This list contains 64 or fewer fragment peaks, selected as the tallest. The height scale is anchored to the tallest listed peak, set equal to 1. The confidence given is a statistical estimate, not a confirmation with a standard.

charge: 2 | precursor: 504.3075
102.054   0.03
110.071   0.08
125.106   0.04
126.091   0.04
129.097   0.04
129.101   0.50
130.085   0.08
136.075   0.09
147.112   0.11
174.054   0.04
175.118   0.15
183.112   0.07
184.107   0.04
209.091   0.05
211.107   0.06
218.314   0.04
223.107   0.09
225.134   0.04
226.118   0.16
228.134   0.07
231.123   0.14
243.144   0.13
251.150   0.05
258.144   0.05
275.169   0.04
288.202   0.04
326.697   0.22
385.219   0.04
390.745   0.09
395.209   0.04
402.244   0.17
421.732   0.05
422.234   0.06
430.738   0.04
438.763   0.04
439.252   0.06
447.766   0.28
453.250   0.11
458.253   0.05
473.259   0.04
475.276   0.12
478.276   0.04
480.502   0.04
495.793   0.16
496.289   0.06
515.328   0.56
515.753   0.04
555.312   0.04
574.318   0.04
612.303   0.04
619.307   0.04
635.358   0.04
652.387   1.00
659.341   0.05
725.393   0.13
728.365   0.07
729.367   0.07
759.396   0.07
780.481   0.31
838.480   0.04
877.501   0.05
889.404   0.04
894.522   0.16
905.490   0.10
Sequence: INKHINLR [confident]
Theoretical neutral mass: 1006.6036 Da | Mass error: -3.1 ppm | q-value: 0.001 | Precursor neutral mass: 1006.600 Da
Annotation:
102.054   0.03 n/a
110.071   0.08 Imm-H
125.106   0.04 n/a
126.091   0.04 n/a
129.097   0.04 n/a
129.101   0.50 n/a
130.085   0.08 n/a
136.075   0.09 n/a
147.112   0.11 n/a
174.054   0.04 n/a
175.118   0.15 y1
183.112   0.07 n/a
184.107   0.04 n/a
209.091   0.05 n/a
211.107   0.06 b2-NH3
218.314   0.04 n/a
223.107   0.09 n/a
225.134   0.04 n/a
226.118   0.16 n/a
228.134   0.07 b2
231.123   0.14 n/a
243.144   0.13 internal NK
251.150   0.05 internal HI
258.144   0.05 n/a
275.169   0.04 n/a
288.202   0.04 y2
326.697   0.22 y5^2
385.219   0.04 y3-NH3
390.745   0.09 y6^2
395.209   0.04 n/a
402.244   0.17 y3
421.732   0.05 n/a
422.234   0.06 n/a
430.738   0.04 n/a
438.763   0.04 n/a
439.252   0.06 y7-NH3^2
447.766   0.28 y7^2
453.250   0.11 n/a
458.253   0.05 n/a
473.259   0.04 n/a
475.276   0.12 b4-H2O
478.276   0.04 internal HINL
480.502   0.04 n/a
495.793   0.16 precursor-NH3^2
496.289   0.06 n/a
515.328   0.56 y4
515.753   0.04 n/a
555.312   0.04 n/a
574.318   0.04 n/a
612.303   0.04 n/a
619.307   0.04 n/a
635.358   0.04 y5-NH3
652.387   1.00 y5
659.341   0.05 n/a
725.393   0.13 n/a
728.365   0.07 n/a
729.367   0.07 n/a
759.396   0.07 n/a
780.481   0.31 y6
838.480   0.04 n/a
877.501   0.05 y7-NH3
889.404   0.04 n/a
894.522   0.16 y7
905.490   0.10 n/a

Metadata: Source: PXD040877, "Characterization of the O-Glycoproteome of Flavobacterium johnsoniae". The sample was sourced from Flavobacterium johnsoniae UW101. The digestion used trypsin. Run on Orbitrap Fusion Lumos.